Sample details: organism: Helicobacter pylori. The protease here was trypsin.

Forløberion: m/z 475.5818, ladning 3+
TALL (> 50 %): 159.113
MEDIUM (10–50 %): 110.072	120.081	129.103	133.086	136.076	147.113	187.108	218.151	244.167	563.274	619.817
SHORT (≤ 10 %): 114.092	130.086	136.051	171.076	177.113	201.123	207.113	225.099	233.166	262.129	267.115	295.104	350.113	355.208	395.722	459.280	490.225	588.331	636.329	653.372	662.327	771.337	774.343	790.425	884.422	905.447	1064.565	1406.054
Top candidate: SVIGYDHNALHAK (99%)
Mods: none | Mass error: +1.9 ppm | Intensity explained: 67% | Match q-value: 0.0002 | Residues whose order the peaks leave open: S1-V2, G4-Y5, N8-L10
Explained peaks:
| m/z | ion |
|---|---|
| 159.11 | a2 |
| 110.07 | immonium H |
| 136.08 | immonium Y |
| 129.10 | y1-18 |
| 147.11 | y1 |
| 619.82 | y11^2 |
| 218.15 | y2 |
| 187.11 | b2 |
| 563.27 | y10^2 |
| 653.37 | y6 |
| 130.09 | y1-17 |
| 790.43 | y7 |
| 355.21 | y3 |
| 395.72 | y7^2 |
| 905.45 | y8 |
| 201.12 | y2-17 |